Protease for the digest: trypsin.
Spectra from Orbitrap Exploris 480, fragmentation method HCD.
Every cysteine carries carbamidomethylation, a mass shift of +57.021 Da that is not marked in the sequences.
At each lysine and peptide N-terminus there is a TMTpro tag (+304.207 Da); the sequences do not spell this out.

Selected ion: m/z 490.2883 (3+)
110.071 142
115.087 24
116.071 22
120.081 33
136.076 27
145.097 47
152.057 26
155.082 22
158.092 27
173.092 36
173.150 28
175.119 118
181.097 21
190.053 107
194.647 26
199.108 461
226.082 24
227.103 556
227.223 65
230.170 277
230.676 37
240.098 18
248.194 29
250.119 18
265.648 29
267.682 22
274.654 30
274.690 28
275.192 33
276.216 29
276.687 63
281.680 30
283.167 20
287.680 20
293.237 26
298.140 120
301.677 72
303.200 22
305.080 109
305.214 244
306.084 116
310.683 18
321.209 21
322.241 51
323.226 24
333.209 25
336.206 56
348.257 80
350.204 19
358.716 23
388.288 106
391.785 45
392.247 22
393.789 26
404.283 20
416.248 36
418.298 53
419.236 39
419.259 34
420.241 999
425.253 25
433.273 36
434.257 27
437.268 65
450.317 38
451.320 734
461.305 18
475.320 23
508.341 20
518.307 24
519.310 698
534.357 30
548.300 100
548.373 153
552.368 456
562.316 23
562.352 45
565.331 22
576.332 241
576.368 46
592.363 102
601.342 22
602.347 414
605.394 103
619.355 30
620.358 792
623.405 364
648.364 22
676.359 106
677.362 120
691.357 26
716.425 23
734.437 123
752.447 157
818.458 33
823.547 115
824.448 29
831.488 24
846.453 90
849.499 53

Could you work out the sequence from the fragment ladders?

The precursor is at m/z 490.2883, its charge is 3+, and its neutral mass is 1467.843 Da.

y series | from C-terminus | start H2O + H+ (19.018):
y1 451.320: +432.302 = K(+304.21)
y2 552.368: +101.048 = T
y3 623.405: +71.037 = A
y4 752.447: +129.042 = E
y5 849.499: +97.052 = P
What is left from the last y ion to MH+: 619.35 = an unassigned stretch

Take a proton (1.007) as the start and read the b series from the N-terminus:
b1 420.241: +419.234 = D with the terminal +304.21
b2 519.310: +99.069 = V
b3 620.358: +101.048 = T
b5 846.453: +226.095 = a gap that fits E + P (order open)
Remainder from the last b ion to MH+ minus water: 604.39 = an unassigned stretch

Spectrum assigned to DVTPEATK (calc. 1467.843 Da).

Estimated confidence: very high
Identified fragments: b1 at 420.241; b3 at 620.358; y1 at 451.320; b2 at 519.310; int PE at 227.103; int TP at 199.108; y2 at 552.368; b3-H2O at 602.347; y3 at 623.405; cleaved tag at 305.214; y4 at 752.447; y4-H2O at 734.437; int PEA at 298.140; y3-H2O at 605.394; a3 at 592.363; b5 at 846.453; y2++ at 276.687; y5 at 849.499; int AT-CO at 145.097; y5-H2O++ at 416.248; int AT at 173.092; a5 at 818.458; y2-H2O at 534.357; y5++ at 425.253; y5-H2O at 831.488; y2-H2O++ at 267.682; y3-H2O++ at 303.200; a1 at 392.247; int AT-H2O at 155.082; int TP-H2O at 181.097